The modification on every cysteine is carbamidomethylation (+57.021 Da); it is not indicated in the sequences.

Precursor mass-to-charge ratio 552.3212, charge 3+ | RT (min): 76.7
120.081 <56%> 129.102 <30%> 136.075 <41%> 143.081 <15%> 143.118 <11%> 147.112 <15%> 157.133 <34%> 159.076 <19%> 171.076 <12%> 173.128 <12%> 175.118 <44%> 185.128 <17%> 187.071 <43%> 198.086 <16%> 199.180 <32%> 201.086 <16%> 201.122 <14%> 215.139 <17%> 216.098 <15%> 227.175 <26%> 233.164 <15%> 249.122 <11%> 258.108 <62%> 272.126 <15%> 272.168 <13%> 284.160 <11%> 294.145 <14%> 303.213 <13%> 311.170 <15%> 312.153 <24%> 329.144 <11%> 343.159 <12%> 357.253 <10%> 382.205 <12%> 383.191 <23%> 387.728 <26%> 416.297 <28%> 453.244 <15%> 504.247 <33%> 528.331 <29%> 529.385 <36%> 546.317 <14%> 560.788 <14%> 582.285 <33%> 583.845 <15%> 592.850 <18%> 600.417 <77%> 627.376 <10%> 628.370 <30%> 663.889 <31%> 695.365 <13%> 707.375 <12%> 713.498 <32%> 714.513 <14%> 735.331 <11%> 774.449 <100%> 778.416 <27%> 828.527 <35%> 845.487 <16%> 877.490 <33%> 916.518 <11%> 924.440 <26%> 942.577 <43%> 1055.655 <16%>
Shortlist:
1. QSIAAELNDLAILKR - confident
Elemental formula: C72H127N21O23
Monoisotopic mass: 1653.9414 Da
Precursor error: +0.2 ppm
Intensity explained: 55%
Backbone bonds with an ion: 13 of 14
Protein: J domain-containing protein (100118437, A0A7M7G3X3)
Protein positions: 130-144
Organism: Nasonia vitripennis
Marked peaks:
- 143.081: AA internal
- 157.133: IA-CO internal
- 173.128: SI-CO internal
- 175.118: y1
- 185.128: IA internal
- 198.086: b2-H2O
- 199.180: IL-CO internal
- 201.086: AE internal
- 201.122: SI internal
- 216.098: b2
- 227.175: IL internal
- 272.126: AAE internal
- 303.213: y2
- 311.170: b3-H2O
- 312.153: b3-NH3
- 343.159: LND internal
- 357.253: y6++
- 382.205: b4-H2O
- 383.191: b4-NH3
- 416.297: y3
- 453.244: b5-H2O
- 528.331: y9++
- 529.385: y4
- 546.317: parent-H2O+++
- 582.285: b6-H2O
- 583.845: y10-H2O++
- 592.850: y10++
- 600.417: y5
- 628.370: y11++
- 663.889: y12++
- 695.365: b7-H2O
- 713.498: y6
- 828.527: y7
- 924.440: b9-H2O
- 942.577: y8
- 1055.655: y9

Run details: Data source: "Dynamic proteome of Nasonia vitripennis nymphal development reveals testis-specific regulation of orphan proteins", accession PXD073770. The sample was taken from Nasonia vitripennis. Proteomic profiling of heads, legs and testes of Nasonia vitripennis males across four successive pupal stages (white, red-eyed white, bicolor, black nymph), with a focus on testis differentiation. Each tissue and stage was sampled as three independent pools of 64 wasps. The enzyme used for digestion was trypsin. The mass spectrometer used for acquisition was Q Exactive HF.